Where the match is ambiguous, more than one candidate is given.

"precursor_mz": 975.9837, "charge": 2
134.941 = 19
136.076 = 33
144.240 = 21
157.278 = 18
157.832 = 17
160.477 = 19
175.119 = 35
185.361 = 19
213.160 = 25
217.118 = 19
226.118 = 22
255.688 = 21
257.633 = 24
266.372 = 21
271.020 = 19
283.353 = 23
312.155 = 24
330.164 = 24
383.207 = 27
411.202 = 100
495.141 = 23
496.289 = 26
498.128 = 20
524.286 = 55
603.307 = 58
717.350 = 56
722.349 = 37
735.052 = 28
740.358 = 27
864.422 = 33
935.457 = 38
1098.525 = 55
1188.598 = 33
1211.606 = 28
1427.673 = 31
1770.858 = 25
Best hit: [Gln->pyro-Glu]-QWLIDTLYAFNGGNVEK
How sure: 99%
Modifications: cyclisation to pyroglutamate on the N-terminus | Chemical formula: C91H131N21O27 | Calculated monoisotopic mass: 1949.9523 Da | Error: +0.3 ppm | Protein match: 26S proteasome non-ATPase regulatory subunit 13 (psmd13, A0A8C4I254) | Taxon: Dicentrarchus labrax
Annotation:
mz,ion
136.076,imm. Y
312.155,internal IDT-H2O
330.164,internal IDT
383.207,a3
411.202,b3
496.289,a4
524.286,b4
603.307,y6
717.350,y7
722.349,b6-H2O
740.358,b6
864.422,y8
935.457,y9
1098.525,y10
1211.606,y11
1427.673,y13

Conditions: Taxon: Dicentrarchus labrax. Recorded for this sample: material: liver; time: 85 days of feeding. Proteolysis: trypsin. The peptides were measured on Q Exactive.